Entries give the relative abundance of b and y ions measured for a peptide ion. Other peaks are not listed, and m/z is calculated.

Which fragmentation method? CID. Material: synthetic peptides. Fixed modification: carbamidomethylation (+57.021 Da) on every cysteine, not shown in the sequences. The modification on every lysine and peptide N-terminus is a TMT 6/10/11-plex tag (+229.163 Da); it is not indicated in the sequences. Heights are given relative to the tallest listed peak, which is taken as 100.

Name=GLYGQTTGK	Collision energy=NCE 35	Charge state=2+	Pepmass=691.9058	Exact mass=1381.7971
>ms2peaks
<820.473, 100>(y6)  <983.536, 88>(y7)
<563.339, 68>(b3)  <635.393, 68>(y4)
<400.276, 60>(b2)  <534.345, 47>(y3)
<748.419, 46>(b5)  <433.297, 40>(y2)
<287.192, 34>(b1)  <620.361, 31>(b4)
<376.276, 27>(y1)  <849.467, 27>(b6)
<950.514, 21>(b7)  <763.451, 19>(y5)
<1096.620, 16>(y8)  <1007.536, 14>(b8)
<492.272, 2>(y7^2)  <548.814, 2>(y8^2)

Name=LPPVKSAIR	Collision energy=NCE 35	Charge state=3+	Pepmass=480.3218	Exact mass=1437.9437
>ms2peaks
<548.856, 100>(y8^2)  <632.923, 41>(b8^2)
<343.254, 31>(b1)  <576.381, 31>(b7^2)
<175.119, 13>(y1)  <497.347, 9>(b5^2)
<288.203, 6>(y2)  <540.863, 6>(b6^2)
<803.530, 4>(y5)  <359.240, 3>(y3)
<446.272, 3>(y4)  <500.329, 3>(y7^2)
<440.307, 2>(b2)  <451.803, 2>(y6^2)
<402.269, 1>(y5^2)

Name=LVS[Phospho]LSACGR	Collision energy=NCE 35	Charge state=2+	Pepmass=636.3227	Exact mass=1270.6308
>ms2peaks
<663.324, 100>(y6)  <550.240, 40>(y5)
<442.323, 35>(b2)  <343.254, 32>(b1)
<463.208, 32>(y4)  <609.321, 29>(b3)
<392.171, 27>(y3)  <830.323, 15>(y7)
<929.391, 12>(y8)  <1097.526, 12>(b8)
<809.437, 7>(b5)  <1040.505, 7>(b7)
<880.474, 6>(b6)  <722.405, 5>(b4)
<232.140, 4>(y2)  <415.665, 3>(y7^2)